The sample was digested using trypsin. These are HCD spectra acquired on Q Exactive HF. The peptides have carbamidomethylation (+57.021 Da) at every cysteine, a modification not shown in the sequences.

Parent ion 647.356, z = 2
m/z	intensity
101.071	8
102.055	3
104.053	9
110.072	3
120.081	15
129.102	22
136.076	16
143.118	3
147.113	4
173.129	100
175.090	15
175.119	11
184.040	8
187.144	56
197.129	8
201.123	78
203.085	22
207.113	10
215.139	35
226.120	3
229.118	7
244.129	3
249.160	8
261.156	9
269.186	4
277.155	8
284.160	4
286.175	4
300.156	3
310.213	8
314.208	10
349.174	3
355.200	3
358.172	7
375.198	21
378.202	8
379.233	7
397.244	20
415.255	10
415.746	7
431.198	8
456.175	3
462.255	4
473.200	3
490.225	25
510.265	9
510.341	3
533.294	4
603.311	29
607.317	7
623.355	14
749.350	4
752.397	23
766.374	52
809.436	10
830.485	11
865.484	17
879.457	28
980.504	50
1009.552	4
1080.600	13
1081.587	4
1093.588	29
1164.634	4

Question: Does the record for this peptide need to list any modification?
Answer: No reportable modification.

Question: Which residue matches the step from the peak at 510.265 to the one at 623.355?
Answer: gap=113.090; residue=leucine or isoleucine (L/I); residue mass=113.084

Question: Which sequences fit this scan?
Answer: LSLDIEIATYR (prob. 99%)

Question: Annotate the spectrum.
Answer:
- 102.055: imm(E)
- 136.076: imm(Y)
- 173.129: a2
- 175.119: y1
- 201.123: b2
- 286.175: internal-IAT
- 314.208: b3
- 510.265: y4
- 623.355: y5
- 752.397: y6
- 865.484: y7
- 980.504: y8
- 1093.588: y9

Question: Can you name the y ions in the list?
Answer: y1, y4, y5, y6, y7, y8 and y9.

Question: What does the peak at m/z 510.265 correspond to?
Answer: The ion y4 gives the peak at m/z 510.265; it corresponds to the last 4 residues (ATYR), charge 1+.